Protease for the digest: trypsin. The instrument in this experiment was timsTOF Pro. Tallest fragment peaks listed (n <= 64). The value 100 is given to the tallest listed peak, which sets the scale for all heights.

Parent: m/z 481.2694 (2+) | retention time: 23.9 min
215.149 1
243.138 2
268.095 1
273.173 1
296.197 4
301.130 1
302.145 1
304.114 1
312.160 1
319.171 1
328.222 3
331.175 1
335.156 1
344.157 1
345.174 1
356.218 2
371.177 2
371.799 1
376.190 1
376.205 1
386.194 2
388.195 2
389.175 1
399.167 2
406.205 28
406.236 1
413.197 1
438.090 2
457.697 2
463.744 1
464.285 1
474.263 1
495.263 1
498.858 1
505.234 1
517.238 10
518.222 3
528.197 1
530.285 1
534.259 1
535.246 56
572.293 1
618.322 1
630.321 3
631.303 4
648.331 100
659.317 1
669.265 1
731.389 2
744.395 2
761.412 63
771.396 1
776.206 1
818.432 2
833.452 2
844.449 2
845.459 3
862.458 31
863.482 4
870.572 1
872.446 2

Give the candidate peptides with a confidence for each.
VTILESSGR (almost certain)

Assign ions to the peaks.
y6: 648.331
y7: 761.412
y5: 535.246
y8: 862.458
y4: 406.205
y5-H2O: 517.238
b3-H2O: 296.197
y6-NH3: 631.303
y6-H2O: 630.321
y5-NH3: 518.222
internal TIL: 328.222
y8-H2O: 844.449
y7-NH3: 744.395
y4-H2O: 388.195
internal ILE: 356.218
y3-NH3: 302.145
y4-NH3: 389.175
internal ESS: 304.114
y3: 319.171

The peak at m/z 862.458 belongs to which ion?
The peak at m/z 862.458 is assigned to y8, which represents the last 8 residues (TILESSGR), charge 1+.

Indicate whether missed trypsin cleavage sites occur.
None present.

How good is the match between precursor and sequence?
We calculate m/z 481.2693, so the error is +0.2 ppm.